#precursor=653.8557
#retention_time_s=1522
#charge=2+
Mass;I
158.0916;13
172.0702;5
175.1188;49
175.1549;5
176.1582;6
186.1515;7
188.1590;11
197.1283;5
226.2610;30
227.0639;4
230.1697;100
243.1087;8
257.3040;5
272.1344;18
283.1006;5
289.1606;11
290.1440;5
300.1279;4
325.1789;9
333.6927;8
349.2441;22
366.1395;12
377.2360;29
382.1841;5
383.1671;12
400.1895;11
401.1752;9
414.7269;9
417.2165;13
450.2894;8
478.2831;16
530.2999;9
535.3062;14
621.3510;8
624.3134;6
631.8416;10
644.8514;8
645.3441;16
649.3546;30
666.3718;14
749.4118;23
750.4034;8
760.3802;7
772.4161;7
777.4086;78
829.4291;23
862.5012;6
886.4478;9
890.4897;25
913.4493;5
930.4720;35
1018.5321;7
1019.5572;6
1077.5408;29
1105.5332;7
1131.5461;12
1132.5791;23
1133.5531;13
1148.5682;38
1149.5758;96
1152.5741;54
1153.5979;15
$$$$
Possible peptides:
#1 (+229.16)-FTGNQIQNR (99%)
Modifications: a TMT 6/10/11-plex tag on the N-terminus
Elemental formula: C53[13C]4H92N17[15N]O17
Monoisotopic mass: 1305.6992 Da
Precursor error: -1.8 ppm
Explained intensity: 58%
Protein: Transcription intermediary factor 1-alpha (TRIM24, O15164)
Location: 286-294
Precursor neutral mass: 1305.697 Da
Stretches of unproven order: none
Interpreted peaks:
175.1188  y1
289.1606  y2
417.2165  y3
530.2999  y4
772.4161  y6
829.4291  y7
930.4720  y8
377.2360  b1
478.2831  b2
535.3062  b3
649.3546  b4
777.4086  b5
890.4897  b6
1018.5321  b7
1132.5791  b8
158.0916  y1-NH3
272.1344  y2-NH3
400.1895  y3-NH3
913.4493  y8-NH3
760.3802  b5-NH3
349.2441  a1
450.2894  a2
621.3510  a4
749.4118  a5
644.8514  precursor-H2O++
645.3441  precursor-NH3++
172.0702  internal GN
243.1087  internal NQ
300.1279  internal GNQ
401.1752  internal TGNQ
230.1697  intact tag

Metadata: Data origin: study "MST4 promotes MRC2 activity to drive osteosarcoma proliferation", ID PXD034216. Species: Homo sapiens. Recorded for this sample: strain: SaOS-2; material: osteosarcoma cells; tmt mix: MST4 overexpression and empty vector control, three replicates each. Enzyme used for proteolysis: trypsin. Run on Orbitrap Fusion, fragmented with HCD.